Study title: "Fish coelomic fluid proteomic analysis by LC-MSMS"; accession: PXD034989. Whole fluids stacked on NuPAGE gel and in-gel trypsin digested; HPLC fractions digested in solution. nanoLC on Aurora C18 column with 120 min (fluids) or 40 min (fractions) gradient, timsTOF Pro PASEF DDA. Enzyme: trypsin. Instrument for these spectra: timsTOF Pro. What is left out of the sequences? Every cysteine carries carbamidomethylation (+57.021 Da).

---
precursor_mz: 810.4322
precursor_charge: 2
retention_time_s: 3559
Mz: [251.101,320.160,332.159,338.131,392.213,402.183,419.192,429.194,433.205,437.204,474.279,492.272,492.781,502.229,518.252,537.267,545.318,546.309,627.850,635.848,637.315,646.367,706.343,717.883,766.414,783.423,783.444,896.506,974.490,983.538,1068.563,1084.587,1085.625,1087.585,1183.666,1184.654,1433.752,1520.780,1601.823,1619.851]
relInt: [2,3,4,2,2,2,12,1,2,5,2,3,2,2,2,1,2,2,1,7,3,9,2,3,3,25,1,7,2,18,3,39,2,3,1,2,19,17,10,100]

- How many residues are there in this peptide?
  14 residues long.

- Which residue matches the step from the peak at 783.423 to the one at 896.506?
  The gap amounts to 113.083; the matching residue is leucine or isoleucine (L/I) at residue mass 113.084.

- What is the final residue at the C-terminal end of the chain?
  Arginine [R].

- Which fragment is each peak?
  {"474.279": "y3 +WIR", "545.318": "y4 +A", "646.367": "y5 +T", "783.423": "y6 +H", "896.506": "y7 +L", "983.538": "y8 +S", "492.272": "y8^2", "1084.587": "y9 +T", "635.848": "y11^2 +SV", "1433.752": "y12 +Y", "1520.780": "y13 +S", "437.204": "b4", "637.315": "b6 +VT", "974.490": "b9 +SLH", "332.159": "b3-18", "419.192": "b4-18", "706.343": "b7-18", "1619.851": "p", "251.101": "int. SY", "338.131": "int. SYS"}

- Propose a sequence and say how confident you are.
  - VSYSVTSLHTAWIR	very high, 99%